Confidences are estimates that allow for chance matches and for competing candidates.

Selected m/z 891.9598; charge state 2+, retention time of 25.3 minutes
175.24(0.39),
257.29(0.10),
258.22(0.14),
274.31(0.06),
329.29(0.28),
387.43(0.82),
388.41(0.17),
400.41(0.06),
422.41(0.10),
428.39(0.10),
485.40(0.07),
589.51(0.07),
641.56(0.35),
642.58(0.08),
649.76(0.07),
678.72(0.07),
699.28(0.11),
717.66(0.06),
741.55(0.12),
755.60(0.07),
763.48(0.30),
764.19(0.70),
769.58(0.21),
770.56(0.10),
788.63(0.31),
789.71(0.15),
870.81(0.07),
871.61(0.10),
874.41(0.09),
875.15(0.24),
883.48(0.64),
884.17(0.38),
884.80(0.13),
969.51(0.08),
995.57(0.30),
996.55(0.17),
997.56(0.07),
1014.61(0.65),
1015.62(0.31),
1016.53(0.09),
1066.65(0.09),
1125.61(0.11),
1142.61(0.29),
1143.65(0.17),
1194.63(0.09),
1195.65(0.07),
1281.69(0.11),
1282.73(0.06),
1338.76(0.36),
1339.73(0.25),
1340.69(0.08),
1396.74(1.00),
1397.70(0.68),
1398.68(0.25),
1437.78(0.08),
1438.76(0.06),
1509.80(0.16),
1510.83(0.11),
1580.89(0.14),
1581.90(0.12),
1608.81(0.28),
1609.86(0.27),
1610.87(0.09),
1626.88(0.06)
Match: GAEAVGRQPEAQSDIVR
Est. probability: 99%
Modifications: none
Formula: C73H123N25O27
Monoisotopic mass: 1781.9020 Da
Error: +1.7 ppm
Intensity explained: 72%
Bond coverage: 12 of 16
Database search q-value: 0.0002
Measured neutral mass: 1781.905 Da
What each peak is: 175.24 (y1), 274.31 (y2), 387.43 (y3), 589.51 (y5), 717.66 (y6), 788.63 (y7), 1014.61 (y9), 1142.61 (y10), 678.72 (y12++), 763.48 (y14++), 258.22 (b3), 329.29 (b4), 428.39 (b5), 769.58 (b8), 995.57 (b10), 1066.65 (b11), 1194.63 (b12), 1281.69 (b13), 1396.74 (b14), 1509.80 (b15), 755.60 (b15++), 1608.81 (b16), 257.29 (y2-NH3), 1125.61 (y10-NH3), 1338.76 (y12-NH3), 1437.78 (y13-NH3), 400.41 (a5), 741.55 (a8), 1580.89 (a16), 641.56 (b7 or b13++), 388.41 (y3 isotope), 789.71 (y7 isotope), 996.55 (b10 isotope), 1015.62 (y9 isotope), 1143.65 (y10 isotope), 1195.65 (b12 isotope), 1282.73 (b13 isotope), 1339.73 (y12-NH3 isotope), 1397.70 (b14 isotope), 1438.76 (y13-NH3 isotope), 1510.83 (b15 isotope), 1609.86 (b16 isotope)

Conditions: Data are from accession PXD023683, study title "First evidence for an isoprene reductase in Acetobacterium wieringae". Experimental condition: organism: enrichment culture (Acetobacterium wieringae and Comamonas sp.); material: cells; medium: H2/bicarbonate minimal medium; treatment: no isoprene; time: 10 days. The protein sample was treated with trypsin for digestion. Mass spectrometer: Orbitrap Fusion Lumos. Fragmentation method: HCD. MS2 resolution: low (0.5 m/z tolerance).